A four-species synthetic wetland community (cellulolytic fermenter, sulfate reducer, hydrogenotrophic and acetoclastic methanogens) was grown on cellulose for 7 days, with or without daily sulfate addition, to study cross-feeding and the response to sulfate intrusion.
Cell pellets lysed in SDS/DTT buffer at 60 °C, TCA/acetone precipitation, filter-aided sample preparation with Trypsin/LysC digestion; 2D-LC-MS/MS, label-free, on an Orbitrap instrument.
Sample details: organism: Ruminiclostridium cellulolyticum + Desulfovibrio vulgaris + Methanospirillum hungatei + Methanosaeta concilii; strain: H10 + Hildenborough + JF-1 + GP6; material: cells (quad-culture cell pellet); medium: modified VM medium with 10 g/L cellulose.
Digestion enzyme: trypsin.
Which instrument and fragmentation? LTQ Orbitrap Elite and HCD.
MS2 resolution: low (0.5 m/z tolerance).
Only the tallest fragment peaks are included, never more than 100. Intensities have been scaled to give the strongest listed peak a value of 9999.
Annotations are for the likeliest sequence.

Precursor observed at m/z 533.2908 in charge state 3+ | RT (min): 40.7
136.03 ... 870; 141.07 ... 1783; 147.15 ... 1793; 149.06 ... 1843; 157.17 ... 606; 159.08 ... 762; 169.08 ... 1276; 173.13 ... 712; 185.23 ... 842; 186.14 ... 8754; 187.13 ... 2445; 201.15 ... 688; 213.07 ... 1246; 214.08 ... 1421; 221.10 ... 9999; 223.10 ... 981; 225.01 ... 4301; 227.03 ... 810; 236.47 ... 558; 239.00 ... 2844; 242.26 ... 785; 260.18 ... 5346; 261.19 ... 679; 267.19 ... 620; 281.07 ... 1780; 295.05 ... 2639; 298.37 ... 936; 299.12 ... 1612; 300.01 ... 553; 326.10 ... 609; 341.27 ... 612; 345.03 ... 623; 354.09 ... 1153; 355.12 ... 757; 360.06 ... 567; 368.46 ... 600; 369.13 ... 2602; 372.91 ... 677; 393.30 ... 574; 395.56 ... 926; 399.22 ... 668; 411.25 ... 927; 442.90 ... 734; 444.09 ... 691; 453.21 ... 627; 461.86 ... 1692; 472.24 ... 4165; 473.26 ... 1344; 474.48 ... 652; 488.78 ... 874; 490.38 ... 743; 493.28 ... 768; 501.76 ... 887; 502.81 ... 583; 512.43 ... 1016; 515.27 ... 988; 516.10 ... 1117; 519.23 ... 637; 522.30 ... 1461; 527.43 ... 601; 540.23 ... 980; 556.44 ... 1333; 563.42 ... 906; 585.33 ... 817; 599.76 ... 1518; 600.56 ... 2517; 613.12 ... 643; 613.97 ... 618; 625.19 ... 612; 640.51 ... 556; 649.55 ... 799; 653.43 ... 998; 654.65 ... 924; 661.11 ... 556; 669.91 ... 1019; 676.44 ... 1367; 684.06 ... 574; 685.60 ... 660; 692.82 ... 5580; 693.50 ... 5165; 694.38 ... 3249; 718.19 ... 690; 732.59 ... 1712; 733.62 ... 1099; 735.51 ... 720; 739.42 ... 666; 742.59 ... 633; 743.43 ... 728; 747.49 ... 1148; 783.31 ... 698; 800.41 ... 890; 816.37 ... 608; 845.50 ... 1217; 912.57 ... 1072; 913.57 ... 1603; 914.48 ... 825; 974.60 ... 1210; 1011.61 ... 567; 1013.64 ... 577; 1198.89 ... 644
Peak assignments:
- 147.15: y1+ +K
- 260.18: y2+ +I
- 472.24: y4+ +PD
- 585.33: y5+ +I
- 845.50: y7+ +IF
- 974.60: y8+ +E
- 556.44: y9++ +H
- 599.76: y10++ +S
- 649.55: y11++ +V
- 692.82: y12++ +S
- 742.59: y13++ +V
- 214.08: b2+ +NV
- 1013.64: b9+
- 669.91: b12++ +IPD
- 242.26: y2-H2O+
- 186.14: a2+
- 473.26: y4+ 13C
Shortlist:
1. NVSVSHEIFIPDIK (firm)
Monoisotopic mass: 1596.8512 Da
Error: -0.4 ppm
Explained intensity: 28%
Backbone bonds with an ion: 11 of 13
Taxon: Ruminiclostridium cellulolyticum
Cleavage: one end was not made by the enzyme